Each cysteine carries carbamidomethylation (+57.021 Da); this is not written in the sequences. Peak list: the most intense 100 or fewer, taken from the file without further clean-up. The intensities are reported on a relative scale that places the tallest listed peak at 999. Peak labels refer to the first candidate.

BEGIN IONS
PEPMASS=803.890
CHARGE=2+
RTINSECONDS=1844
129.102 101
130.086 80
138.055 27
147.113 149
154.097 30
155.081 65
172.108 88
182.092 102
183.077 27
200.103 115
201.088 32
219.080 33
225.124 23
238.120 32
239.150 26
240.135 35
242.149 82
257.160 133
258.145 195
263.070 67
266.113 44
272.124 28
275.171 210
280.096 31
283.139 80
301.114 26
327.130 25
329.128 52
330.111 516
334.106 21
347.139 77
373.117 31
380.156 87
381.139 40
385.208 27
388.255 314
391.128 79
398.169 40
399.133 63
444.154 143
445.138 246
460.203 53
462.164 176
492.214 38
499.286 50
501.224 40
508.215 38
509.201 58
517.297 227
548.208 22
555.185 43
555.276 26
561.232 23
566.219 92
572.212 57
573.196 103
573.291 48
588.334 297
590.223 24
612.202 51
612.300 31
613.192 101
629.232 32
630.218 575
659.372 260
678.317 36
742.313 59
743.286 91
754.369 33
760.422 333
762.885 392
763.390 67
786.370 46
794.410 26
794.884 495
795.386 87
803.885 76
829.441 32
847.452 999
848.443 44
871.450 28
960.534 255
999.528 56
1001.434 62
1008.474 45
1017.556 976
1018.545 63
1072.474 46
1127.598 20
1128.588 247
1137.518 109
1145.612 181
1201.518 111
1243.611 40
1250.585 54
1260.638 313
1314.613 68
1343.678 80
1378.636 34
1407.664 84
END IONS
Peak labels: 147.113 -> y1+ +K; 275.171 -> y2+ +Q; 388.255 -> y3+ +L; 517.297 -> y4+ +E; 588.334 -> y5+ +A; 659.372 -> y6+ +A; 760.422 -> y7+ +T; 847.452 -> y8+ +S; 960.534 -> y9+ +L; 1017.556 -> y10+ +G; 1145.612 -> y11+ +Q; 1260.638 -> y12+ +D; 200.103 -> b2+ +QA; 347.139 -> b3+ +M(+15.99); 462.164 -> b4+ +D; 590.223 -> b5+ +Q; 129.102 -> y1-H2O+; 130.086 -> y1-NH3+; 257.160 -> y2-H2O+; 258.145 -> y2-NH3+; 499.286 -> y4-H2O+; 829.441 -> y8-H2O+; 1127.598 -> y11-H2O+; 1128.588 -> y11-NH3+; 1243.611 -> y12-NH3+; 1343.678 -> y13-CH4SO+; 182.092 -> b2-H2O+; 183.077 -> b2-NH3+; 283.139 -> b3-CH4SO+; 329.128 -> b3-H2O+; 330.111 -> b3-NH3+; 398.169 -> b4-CH4SO+; 444.154 -> b4-H2O+; 445.138 -> b4-NH3+; 572.212 -> b5-H2O+; 573.196 -> b5-NH3+; 629.232 -> b6-H2O+; 630.218 -> b6-NH3+; 742.313 -> b7-H2O+; 1001.434 -> b10-H2O+; 1072.474 -> b11-H2O+; 1201.518 -> b12-H2O+; 172.108 -> a2+; 794.884 -> prec-H2O++; 803.885 -> prec++; 201.088 -> internal AE; 219.080 -> internal AM(+15.99); 242.149 -> internal LQ; 263.070 -> internal M(+15.99)D; 272.124 -> internal AAE; 301.114 -> internal DQG; 334.106 -> internal AM(+15.99)D; 385.208 -> internal AAEL; 391.128 -> internal M(+15.99)DQ; 795.386 -> prec-H2O++ iso1
ID: QAM(+15.99)DQGLSTAAELQK
Reliability: 99%
Elemental formula: C65H111N19O26S
Calculated monoisotopic mass: 1605.7668 Da
Share of listed intensity explained: 79%
Source protein: NB-ARC domain-containing protein (SMACR_07009, A0A8S8ZT24)
Protein positions: 992-1006
Species: Sordaria macrospora
Neutral mass: 1605.765 Da
Order not shown by the fragments: Q1-A2

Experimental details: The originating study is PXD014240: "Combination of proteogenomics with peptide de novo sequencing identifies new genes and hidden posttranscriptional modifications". The sample was prepared from Sordaria macrospora. The sample: strain: R19027 (wild type); genotype: wild type; genome: PRJNA391581; material: mycelium; time: 7 days; medium: BMM liquid medium; method: trypsin digestion, pH 8. The protease here was trypsin.